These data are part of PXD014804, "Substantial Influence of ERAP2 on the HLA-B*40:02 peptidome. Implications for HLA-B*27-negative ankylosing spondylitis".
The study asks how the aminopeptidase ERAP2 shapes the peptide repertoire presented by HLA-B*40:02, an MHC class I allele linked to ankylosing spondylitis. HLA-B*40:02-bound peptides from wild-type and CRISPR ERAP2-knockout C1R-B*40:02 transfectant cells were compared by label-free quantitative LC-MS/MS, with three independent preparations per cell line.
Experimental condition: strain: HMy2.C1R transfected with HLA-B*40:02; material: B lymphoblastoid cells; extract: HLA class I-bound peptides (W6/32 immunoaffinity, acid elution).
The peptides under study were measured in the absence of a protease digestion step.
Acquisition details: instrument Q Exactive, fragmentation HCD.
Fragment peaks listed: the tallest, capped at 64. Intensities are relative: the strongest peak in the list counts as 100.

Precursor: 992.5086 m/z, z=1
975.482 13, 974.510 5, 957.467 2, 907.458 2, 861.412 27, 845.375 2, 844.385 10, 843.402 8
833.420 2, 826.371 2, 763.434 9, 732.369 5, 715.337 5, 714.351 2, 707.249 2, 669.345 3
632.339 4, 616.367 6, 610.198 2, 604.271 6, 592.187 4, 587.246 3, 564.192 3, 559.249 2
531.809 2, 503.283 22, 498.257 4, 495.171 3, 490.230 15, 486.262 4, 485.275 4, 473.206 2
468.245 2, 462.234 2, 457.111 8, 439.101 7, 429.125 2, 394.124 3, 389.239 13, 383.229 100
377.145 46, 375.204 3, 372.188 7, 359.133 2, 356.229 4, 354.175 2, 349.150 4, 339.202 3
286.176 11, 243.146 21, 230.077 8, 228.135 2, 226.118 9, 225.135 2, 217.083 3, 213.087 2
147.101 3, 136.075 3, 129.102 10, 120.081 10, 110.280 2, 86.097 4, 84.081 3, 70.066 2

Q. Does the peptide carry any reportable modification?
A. No modification to report.

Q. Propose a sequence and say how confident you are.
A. NDFINKEL (confidence 99%)

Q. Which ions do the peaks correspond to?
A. {"K-NH3 immonium": 84.081, "L/I immonium": 86.097, "F immonium": 120.081, "internal IN": 228.135, "b2": 230.077, "internal NK": 243.146, "a3": 349.150, "internal NKE-H2O": 354.175, "internal INK": 356.229, "internal NKE": 372.188, "internal FIN": 375.204, "b3": 377.145, "y3": 389.239, "a4": 462.234, "b4-NH3": 473.206, "y4-H2O": 485.275, "b4": 490.230, "y4": 503.283, "b5-NH3": 587.246, "b5": 604.271, "y5": 616.367, "b6-H2O": 714.351, "b6-NH3": 715.337, "b6": 732.369, "y6": 763.434, "a7": 833.420, "b7-H2O": 843.402, "b7-NH3": 844.385, "b7": 861.412, "parent-NH3": 975.482}
Further peaks fit a co-eluting peptide: SEYDDPPGL, 1+, precursor 992.42. Ions: b2 217.083, y3 286.176, y4 383.229, b4 495.171, y5 498.257, b5 610.198, b6 707.249